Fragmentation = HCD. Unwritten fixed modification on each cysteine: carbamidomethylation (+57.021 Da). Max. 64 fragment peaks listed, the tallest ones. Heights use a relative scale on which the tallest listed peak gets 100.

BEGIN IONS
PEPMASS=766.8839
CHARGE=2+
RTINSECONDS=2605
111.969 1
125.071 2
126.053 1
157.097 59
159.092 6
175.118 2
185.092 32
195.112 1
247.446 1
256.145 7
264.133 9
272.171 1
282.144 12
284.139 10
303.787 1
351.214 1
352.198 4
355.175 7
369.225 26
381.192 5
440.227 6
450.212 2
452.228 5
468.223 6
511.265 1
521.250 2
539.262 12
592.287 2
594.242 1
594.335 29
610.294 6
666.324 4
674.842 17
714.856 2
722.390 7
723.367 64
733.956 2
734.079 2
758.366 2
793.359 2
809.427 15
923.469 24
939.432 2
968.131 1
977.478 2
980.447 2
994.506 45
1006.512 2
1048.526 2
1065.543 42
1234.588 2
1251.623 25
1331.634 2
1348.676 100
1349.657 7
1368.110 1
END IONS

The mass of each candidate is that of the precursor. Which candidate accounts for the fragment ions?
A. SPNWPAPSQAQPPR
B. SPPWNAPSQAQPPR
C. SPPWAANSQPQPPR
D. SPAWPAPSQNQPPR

Option C: SPPWAANSQPQPPR. For the b and y ions, the match counts are 7 for A, 11 for B, 19 for C and 11 for D.

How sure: 0.99
What each peak is: [(157.097, "a2"), (159.092, "imm W"), (175.118, "y1"), (185.092, "b2"), (195.112, "internal-PP"), (256.145, "internal-PW-CO"), (264.133, "b3-H2O"), (272.171, "y2"), (282.144, "b3"), (284.139, "internal-PW"), (351.214, "y3-H2O"), (352.198, "y3-NH3"), (355.175, "internal-PWA"), (369.225, "y3"), (381.192, "internal-PPW"), (440.227, "a4"), (450.212, "b4-H2O"), (452.228, "internal-PPWA"), (468.223, "b4"), (511.265, "a5"), (521.250, "b5-H2O"), (539.262, "b5"), (592.287, "b6-H2O"), (594.335, "y5"), (610.294, "b6"), (666.324, "y12-NH3^2+"), (674.842, "y12^2+"), (714.856, "y13-NH3^2+"), (722.390, "y6"), (723.367, "y13^2+"), (758.366, "precursor-NH3^2+"), (793.359, "b8-H2O"), (809.427, "y7"), (923.469, "y8"), (939.432, "b9"), (977.478, "y9-NH3"), (994.506, "y9"), (1048.526, "y10-NH3"), (1065.543, "y10"), (1234.588, "y11-NH3"), (1251.623, "y11"), (1348.676, "y12")]